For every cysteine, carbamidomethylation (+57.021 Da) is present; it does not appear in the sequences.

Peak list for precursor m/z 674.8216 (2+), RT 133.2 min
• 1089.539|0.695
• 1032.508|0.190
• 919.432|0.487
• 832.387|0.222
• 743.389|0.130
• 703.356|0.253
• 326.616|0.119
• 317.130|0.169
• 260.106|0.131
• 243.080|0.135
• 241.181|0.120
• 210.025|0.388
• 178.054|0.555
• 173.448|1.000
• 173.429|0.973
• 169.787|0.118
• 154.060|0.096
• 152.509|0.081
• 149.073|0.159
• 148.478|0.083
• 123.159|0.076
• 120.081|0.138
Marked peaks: Imm-F at 120.081 | b2-NH3 at 243.080 | b2 at 260.106 | b3 at 317.130 | y5 at 703.356 | y6 at 832.387 | y7 at 919.432 | y8 at 1032.508 | y9 at 1089.539
Assignment: MQGLSEFFFSR
Probability correct: 99%
Elemental formula: C62H89N15O17S
Intensity explained: 38%
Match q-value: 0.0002
Protein: Coiled-coil domain-containing protein 178 (Ccdc178, Q8CDV0)
Protein positions: 45-55
Species: Mus musculus
Neutral mass: 1347.629 Da

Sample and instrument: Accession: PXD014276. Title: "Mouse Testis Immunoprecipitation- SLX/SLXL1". Sample from Mus musculus. Sample conditions: material: testis lysate; treatment: SLX/SLXL1 antibody immunoprecipitation. Protein cleavage by trypsin. The fragments were produced by HCD.